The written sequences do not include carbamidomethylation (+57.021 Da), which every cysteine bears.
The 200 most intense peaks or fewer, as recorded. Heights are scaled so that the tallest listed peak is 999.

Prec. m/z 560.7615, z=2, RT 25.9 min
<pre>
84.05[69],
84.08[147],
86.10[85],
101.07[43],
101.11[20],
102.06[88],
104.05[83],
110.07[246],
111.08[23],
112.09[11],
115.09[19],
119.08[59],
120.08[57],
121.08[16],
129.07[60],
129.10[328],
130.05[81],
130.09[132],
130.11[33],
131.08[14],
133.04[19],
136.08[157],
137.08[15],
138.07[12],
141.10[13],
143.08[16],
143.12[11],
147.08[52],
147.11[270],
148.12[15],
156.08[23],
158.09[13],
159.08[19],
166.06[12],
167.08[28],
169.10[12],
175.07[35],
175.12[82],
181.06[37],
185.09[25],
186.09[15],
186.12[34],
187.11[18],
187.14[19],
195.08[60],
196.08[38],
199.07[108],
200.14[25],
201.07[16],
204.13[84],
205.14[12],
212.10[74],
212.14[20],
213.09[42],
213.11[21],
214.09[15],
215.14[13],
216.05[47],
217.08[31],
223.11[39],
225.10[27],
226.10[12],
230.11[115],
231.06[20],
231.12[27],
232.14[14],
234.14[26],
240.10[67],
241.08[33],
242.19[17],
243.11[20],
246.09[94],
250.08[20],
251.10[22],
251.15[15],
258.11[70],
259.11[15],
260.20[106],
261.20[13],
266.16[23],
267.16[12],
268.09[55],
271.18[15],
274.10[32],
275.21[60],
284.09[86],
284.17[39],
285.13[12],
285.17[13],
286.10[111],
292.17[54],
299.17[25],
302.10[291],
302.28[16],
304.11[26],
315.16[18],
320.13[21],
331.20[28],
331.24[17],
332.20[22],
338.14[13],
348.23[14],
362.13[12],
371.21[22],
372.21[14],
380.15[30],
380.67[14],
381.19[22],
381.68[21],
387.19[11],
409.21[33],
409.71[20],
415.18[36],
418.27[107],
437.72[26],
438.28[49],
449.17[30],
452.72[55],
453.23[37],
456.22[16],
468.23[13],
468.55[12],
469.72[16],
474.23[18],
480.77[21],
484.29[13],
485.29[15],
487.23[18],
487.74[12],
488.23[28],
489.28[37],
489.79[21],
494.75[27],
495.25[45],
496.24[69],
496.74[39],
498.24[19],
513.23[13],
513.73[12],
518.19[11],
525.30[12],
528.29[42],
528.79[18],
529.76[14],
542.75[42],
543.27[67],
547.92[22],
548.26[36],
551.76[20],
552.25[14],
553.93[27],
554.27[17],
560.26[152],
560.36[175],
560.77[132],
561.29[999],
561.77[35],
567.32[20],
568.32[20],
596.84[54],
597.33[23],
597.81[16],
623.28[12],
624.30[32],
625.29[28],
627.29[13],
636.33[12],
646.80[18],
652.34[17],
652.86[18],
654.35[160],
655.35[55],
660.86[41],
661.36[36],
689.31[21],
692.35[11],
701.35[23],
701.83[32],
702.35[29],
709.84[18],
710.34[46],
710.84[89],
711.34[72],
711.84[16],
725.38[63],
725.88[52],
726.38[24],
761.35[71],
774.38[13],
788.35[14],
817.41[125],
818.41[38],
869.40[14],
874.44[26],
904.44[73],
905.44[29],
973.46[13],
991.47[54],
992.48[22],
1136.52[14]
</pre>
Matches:
- (+42.01)-SSSYSEYKK | very high
Formula: C49H73N11O19 | Explained intensity: 30% | Protein: Uncharacterized protein (Esi_0308_0008, D7FWL1) | Position in protein: 2-10 | Taxon: Ectocarpus siliculosus | Measured neutral mass: 1119.508 Da | Order taken from the database: none
Ions assigned:
- 84.05: E-H2O immonium
- 84.08: K-NH3 immonium
- 101.11: K immonium
- 102.06: a1
- 129.10: y1-H2O
- 130.05: b1
- 130.09: y1-NH3
- 130.11: y1-H2O iso1
- 136.08: Y immonium
- 137.08: Y immonium iso1
- 147.11: y1
- 148.12: y1 iso1
- 199.07: b2-H2O
- 217.08: b2
- 275.21: y2
- 286.10: b3-H2O
- 304.11: b3
- 320.13: int(SSY-H2O)
- 338.14: int(SSY)
- 362.13: int(YSE-H2O)
- 380.15: int(YSE)
- 409.21: y6^2
- 409.71: y6^2 iso1
- 438.28: y3
- 449.17: b4-H2O
- 452.72: y7^2
- 453.23: y7^2 iso1
- 487.23: y8-H2O^2
- 496.24: y8^2
- 496.74: y8^2 iso1
- 551.76: p-H2O^2
- 552.25: p-NH3^2
- 560.77: p^2
- 567.32: y4
- 636.33: y5-H2O
- 654.35: y5
- 655.35: y5 iso1
- 817.41: y6
- 904.44: y7
- 905.44: y7 iso1
- 973.46: y8-H2O
- 991.47: y8
- 992.48: y8 iso1

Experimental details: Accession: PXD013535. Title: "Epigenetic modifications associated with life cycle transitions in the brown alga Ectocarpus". Sample from Ectocarpus siliculosus. Experimental condition: strain: Ec32; material: histones from isolated nuclei; extract: acid-extracted histones, SDS-PAGE gel band, protease digest. Digestion was done with trypsin. Tandem mass spectra were obtained on Q Exactive HF-X by means of HCD fragmentation.